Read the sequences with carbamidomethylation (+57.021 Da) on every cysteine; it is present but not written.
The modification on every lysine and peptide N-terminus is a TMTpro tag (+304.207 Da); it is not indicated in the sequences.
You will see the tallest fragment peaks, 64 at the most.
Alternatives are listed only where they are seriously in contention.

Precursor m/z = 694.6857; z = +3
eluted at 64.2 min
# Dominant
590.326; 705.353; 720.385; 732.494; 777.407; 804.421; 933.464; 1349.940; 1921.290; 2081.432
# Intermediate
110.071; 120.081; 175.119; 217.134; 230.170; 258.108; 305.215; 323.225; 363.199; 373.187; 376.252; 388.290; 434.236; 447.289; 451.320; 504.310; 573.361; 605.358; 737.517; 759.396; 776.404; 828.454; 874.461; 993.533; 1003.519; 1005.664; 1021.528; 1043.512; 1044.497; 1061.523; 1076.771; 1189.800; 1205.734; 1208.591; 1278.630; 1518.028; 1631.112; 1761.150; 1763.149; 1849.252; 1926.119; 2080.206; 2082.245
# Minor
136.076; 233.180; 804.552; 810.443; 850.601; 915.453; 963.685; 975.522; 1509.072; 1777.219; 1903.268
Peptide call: AAGTDGPFQEVDGVASTR
Assignment confidence: very strong
Other possibilities: nothing close
PTMs: only the fixed ones
Formula: C82[13C]7H141N23[15N]2O32
Calculated monoisotopic mass: 2081.0350 Da
Precursor mass error: +0.1 ppm
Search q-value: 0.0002
Observed mass: 2081.035 Da
Peak annotations: b(6) 777.407; y(6) 590.326; y(7) 705.353; y(8) 804.421; y(9) 933.464; b(5) 720.385; y(10) 1061.523; y(10)-NH3 1044.497; b(6)-H2O 759.396; y(4) 434.236; b(8) 1021.528; b(1) 376.252; b(3) 504.310; b(4) 605.358; b(2) 447.289; y(1) 175.119; whole tag 305.215; y(11) 1208.591; b(7) 874.461; b(10) 1278.630; y(10)-H2O 1043.512; PFQ internal 373.187; a(8) 993.533; F immonium 120.081; y(3) 363.199; QE internal 258.108; b(8)-H2O 1003.519; y(9)-H2O 915.453

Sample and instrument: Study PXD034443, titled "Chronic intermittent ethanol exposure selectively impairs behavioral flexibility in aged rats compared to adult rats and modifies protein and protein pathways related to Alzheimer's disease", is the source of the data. The sample was prepared from Rattus norvegicus. Cleavage enzyme: trypsin. Note that the instrument was Q Exactive HF.